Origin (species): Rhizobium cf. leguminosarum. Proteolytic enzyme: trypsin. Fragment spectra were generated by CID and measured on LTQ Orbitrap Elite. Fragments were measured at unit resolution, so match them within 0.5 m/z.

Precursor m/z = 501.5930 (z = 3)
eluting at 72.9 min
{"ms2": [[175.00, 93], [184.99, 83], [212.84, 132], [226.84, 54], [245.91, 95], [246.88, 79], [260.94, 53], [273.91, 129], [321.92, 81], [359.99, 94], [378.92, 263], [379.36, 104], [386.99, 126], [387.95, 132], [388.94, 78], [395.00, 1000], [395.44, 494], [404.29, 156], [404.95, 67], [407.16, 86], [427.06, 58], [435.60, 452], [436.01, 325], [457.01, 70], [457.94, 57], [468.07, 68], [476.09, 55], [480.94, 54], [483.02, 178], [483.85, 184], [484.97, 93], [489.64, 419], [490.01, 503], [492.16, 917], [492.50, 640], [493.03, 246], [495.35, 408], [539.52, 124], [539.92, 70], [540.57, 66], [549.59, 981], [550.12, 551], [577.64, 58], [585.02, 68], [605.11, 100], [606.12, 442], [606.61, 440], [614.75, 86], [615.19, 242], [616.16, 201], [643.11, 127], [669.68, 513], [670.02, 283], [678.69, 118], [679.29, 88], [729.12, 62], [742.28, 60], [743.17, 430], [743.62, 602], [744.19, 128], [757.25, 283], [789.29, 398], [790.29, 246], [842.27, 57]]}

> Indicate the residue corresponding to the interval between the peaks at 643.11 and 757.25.
Observed difference: 114.14. Matching residue: asparagine (N). Residue mass: 114.04.

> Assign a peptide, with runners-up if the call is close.
QYLDLLNHVMEK
Confidence in the match: 0.99

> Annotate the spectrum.
379.36 (y6++); 407.16 (y3); 435.60 (y7++); 492.16 (y8++); 539.92 (b9-H2O++); 549.59 (y9++); 606.61 (y10++); 614.75 (b10++); 643.11 (y5); 670.02 (b11-H2O++); 757.25 (y6)

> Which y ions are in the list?
y3, y5, y6, y7, y8, y9 and y10.

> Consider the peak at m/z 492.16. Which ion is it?
m/z 492.16 is y8++: the last 8 residues (LLNHVMEK), charge 2+.

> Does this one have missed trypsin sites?
Zero.

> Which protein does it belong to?
Thymidylate synthase (A4A59_014830, A0ACD5EZZ3, Rhizobium leguminosarum), residues 3 to 14 (other genes whose proteins hold it: 2).